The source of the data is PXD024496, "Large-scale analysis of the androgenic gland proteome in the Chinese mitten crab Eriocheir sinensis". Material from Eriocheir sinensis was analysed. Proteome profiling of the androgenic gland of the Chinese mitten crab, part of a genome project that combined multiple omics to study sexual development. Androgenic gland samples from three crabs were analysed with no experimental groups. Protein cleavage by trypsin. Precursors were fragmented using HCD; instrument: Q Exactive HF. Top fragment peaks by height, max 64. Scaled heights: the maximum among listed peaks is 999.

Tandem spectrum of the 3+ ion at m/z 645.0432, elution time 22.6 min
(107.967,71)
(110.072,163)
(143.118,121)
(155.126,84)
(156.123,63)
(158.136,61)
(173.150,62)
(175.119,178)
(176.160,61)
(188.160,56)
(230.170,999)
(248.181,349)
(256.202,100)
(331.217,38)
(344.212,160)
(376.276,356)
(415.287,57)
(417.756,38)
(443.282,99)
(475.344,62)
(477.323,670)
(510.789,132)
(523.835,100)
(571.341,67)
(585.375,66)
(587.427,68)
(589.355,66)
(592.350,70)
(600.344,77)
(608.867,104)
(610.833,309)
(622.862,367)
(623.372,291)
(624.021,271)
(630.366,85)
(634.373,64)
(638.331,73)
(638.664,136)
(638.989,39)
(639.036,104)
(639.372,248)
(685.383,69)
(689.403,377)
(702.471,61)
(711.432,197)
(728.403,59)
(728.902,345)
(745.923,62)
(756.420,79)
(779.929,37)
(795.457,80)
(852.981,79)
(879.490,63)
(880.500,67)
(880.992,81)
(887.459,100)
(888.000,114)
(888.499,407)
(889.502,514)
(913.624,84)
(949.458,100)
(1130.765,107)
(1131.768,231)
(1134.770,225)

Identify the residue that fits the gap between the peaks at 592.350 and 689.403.
Delta = 97.053; match: proline (P) (residue mass 97.053).

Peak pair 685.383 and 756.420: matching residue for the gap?
The step is 71.037; alanine (A) has residue mass 71.037 and matches it.

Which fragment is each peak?
376.276 is y1 | 477.323 is y2 | 592.350 is y3 | 689.403 is y4 | 523.835 is y5^2 | 589.355 is y6^2 | 745.923 is y9^2 | 795.457 is y10^2 | 344.212 is b1 | 443.282 is b2 | 571.341 is b3 | 685.383 is b4 | 756.420 is b5 | 887.459 is b6 | 622.862 is b7^2 | 728.902 is b9^2 | 415.287 is a2 | 639.036 is p-H2O^3 | 639.372 is p-NH3^3 | 230.170 is intact tag

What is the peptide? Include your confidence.
[TMT6plex]-NVQNAMK[TMT6plex]PN[Deamidated]TK[TMT6plex], probability 0.99

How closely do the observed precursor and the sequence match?
The expected m/z is 645.0430, making the error +0.3 ppm.

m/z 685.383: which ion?
You are looking at b4 at m/z 685.383, which corresponds to the first 4 residues (NVQN), charge 1+.